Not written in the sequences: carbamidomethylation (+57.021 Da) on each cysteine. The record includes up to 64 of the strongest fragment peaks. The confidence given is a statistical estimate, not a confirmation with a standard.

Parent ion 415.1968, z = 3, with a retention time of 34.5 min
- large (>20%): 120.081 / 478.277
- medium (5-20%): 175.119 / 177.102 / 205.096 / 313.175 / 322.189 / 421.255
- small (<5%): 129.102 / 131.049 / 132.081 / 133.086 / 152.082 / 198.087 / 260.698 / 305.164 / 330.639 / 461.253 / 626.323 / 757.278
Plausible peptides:
  VM[+15.9949]QEDFGVFR (0.99)
Mods: oxidation on M2; Elemental formula: C55H82N14O17S; Precursor mass error: -1.4 ppm; Explained intensity: 92%; Backbone bonds with an ion: 5 of 9; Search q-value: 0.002; Precursor neutral mass: 1242.569 Da
What each peak is: 175.119 y(1), 322.189 y(2), 421.255 y(3), 478.277 y(4), 313.175 y(5)++, 305.164 y(2)-NH3, 461.253 y(4)-NH3, 177.102 internal-FG-CO, 205.096 internal-FG, 120.081 F immonium

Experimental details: The study's record names Legionella pneumophila subsp. pneumophila and Legionella pneumophila subsp. pneumophila str. Philadelphia 1. The peptides result from digestion with trypsin. Tandem mass spectra were obtained on Orbitrap Exploris 240.